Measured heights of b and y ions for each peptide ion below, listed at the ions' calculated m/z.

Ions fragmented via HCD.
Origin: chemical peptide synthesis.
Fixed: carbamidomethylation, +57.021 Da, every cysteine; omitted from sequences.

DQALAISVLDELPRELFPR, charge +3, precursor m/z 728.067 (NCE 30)
175.119 3 y1
244.093 49 b2
272.172 3 y2
315.130 50 b3
428.214 9 b4
457.764 4 y7++
499.251 10 b5
514.306 5 y8++
532.324 3 y4
578.827 23 y9++
612.335 1 b6
636.341 5 y10++
692.883 13 y11++
742.417 14 y12++
785.933 59 y13++
842.475 69 y14++
877.994 100 y15++
914.521 1 y7
934.536 49 y16++
970.054 56 y17++

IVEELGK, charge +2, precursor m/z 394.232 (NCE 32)
147.113 25 y1
204.134 88 y2
213.160 22 b2
317.218 75 y3
446.261 28 y4
471.245 3 b4
575.304 86 y5
674.372 100 y6

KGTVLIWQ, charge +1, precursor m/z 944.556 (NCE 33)
147.076 7 y1
186.124 8 b2
287.171 12 b3
333.156 25 y2
386.240 29 b4
446.240 2 y3
499.324 79 b5
559.324 2 y4
612.408 100 b6
798.487 31 b7

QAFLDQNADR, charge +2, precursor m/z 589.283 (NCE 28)
175.119 17 y1
200.103 22 b2
290.146 6 y2
302.146 6 y5++
347.171 21 b3
359.659 1 y6++
361.183 9 y3
416.201 7 y7++
460.255 2 b4
475.226 20 y4
489.736 8 y8++
525.254 1 y9++
575.282 1 b5
603.284 48 y5
718.311 100 y6
831.396 50 y7
978.464 62 y8
1003.448 1 b9
1049.501 10 y9

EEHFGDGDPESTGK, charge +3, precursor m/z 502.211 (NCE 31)
147.113 5 y1
204.134 8 y2
305.182 8 y3
309.658 100 y6++
367.172 1 y7++
392.214 31 y4
396.151 14 b3
444.162 1 b8++
521.257 24 y5
543.220 6 b4
618.309 72 y6
715.268 4 b6
733.336 2 y7
772.290 8 b7
790.358 1 y8
887.317 27 b8

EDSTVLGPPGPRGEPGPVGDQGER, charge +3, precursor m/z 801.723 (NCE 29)
175.119 11 y1
245.077 8 b2
332.109 4 b3
429.209 4 y8++
433.157 6 b4
489.242 21 y4
506.246 9 y10++
532.225 9 b5
603.809 5 b12++
661.290 8 y6
745.368 5 b15++
802.892 59 y16++
851.419 49 y17++
879.930 100 y18++
936.472 60 y19++
986.006 15 y20++
1011.485 13 y10
1080.046 12 y22++

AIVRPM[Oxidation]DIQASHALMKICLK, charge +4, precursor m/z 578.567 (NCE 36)
147.113 65 y1
185.128 65 b2
260.197 30 y2
420.228 45 y3
440.298 12 b4
533.312 46 y4
557.317 49 y9++
592.305 6 y15+++
600.833 16 y10++
636.352 31 y11++
668.346 27 b12++
676.690 18 y17+++
700.381 43 y12++
709.713 100 y18+++
747.407 11 y19+++
792.447 43 y6
799.413 44 b7
905.531 56 y7
912.497 7 b8
936.481 9 y16++
976.568 56 y8
1014.531 24 y17++
1040.556 6 b9
1113.627 9 y9

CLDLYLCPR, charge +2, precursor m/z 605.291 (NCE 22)
175.119 2 y1
272.172 17 y2
274.122 43 b2
389.149 47 b3
432.202 37 y3
502.233 26 b4
545.286 53 y4
665.296 18 b5
708.350 60 y5
778.380 13 b6
821.434 25 y6
936.461 100 y7
938.411 8 b7

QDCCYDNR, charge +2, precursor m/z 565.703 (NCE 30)
244.093 22 b2
289.162 77 y2
404.123 20 b3
404.189 76 y3
444.160 29 y6++
567.252 100 y4
727.283 63 y5
887.313 55 y6

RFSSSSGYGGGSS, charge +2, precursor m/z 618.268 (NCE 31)
106.050 16 y1
193.082 52 y2
250.103 7 y3
304.177 7 b2
307.125 8 y4
364.146 26 y5
391.209 8 b3
436.698 6 b8++
465.209 20 b9++
478.241 8 b4
493.720 19 b10++
522.231 9 b11++
527.210 6 y6
565.273 16 b5
565.747 7 b12++
584.231 3 y7
652.305 23 b6
671.263 2 y8
709.326 57 b7
872.390 100 b8
929.411 64 b9
986.433 60 b10
1043.454 78 b11
1130.486 7 b12